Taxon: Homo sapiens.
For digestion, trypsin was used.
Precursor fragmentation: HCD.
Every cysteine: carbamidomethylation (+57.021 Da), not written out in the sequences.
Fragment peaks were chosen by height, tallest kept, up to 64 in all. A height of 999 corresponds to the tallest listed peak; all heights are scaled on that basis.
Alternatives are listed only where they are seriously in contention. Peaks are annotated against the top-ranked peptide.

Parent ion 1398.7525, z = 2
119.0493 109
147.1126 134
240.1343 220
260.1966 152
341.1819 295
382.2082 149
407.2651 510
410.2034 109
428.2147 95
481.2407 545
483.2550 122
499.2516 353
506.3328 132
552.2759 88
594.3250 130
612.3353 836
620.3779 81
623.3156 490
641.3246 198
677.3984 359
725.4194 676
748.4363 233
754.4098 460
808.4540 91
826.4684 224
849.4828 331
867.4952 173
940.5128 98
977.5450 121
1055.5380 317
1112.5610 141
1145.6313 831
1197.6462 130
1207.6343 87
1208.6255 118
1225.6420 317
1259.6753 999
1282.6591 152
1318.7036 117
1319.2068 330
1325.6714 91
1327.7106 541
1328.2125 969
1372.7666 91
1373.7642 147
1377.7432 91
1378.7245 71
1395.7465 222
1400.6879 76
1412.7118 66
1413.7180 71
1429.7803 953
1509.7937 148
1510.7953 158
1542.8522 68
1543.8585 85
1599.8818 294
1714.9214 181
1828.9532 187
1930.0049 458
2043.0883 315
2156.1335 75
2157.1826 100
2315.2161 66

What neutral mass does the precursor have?
2795.490 Da [(m/z − 1.00728) × 2].

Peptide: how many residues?
28 amino acid residues.

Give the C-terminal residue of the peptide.
Lysine, written K.

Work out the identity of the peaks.
ion	m/z
y1 +K	147.11
y2 +L	260.20
y3 +F	407.27
y4 +V	506.33
y5 +N	620.38
y6 +G	677.40
y7 +A	748.44
y8 +T	849.48
y9 +Q	977.55
y11 +PA	1145.63
y12 +N	1259.68
y13 +I	1372.77
y14 +G	1429.78
y15 +I	1542.85
y16 +G	1599.88
y17 +D	1714.92
y18 +N	1828.95
y19 +T	1930.00
y20 +I	2043.09
y27^2+	1327.71
b2 +[+43.0058]-VP	240.13
b4 +AA	382.21
b5 +T	483.26
b7 +SA	641.32
b8 +I	754.41
b9 +I	867.50
y27-H2O^2+	1318.70
y27-NH3^2+	1319.21
b6-H2O	552.28
b7-H2O	623.32
int PAAT	341.18
int PAATS	428.21
int PAATSA	499.25
y27^2+ 13C	1328.21
y13 13C	1373.76
y15 13C	1543.86

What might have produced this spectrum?
[+43.0058]-VPAATSAIITNDGIGINPAQTAGNVFLK - firm, 99%

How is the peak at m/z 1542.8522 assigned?
The ion observed at m/z 1542.8522 is y15. It represents the last 15 residues (IGINPAQTAGNVFLK), charge 1+.

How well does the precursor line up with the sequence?
Calc. m/z 1398.7482, error +3.1 ppm.

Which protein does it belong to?
Ubiquitin-fold modifier 1 (UFM1, P61960), residues 42 to 69.

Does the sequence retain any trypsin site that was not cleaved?
It has none.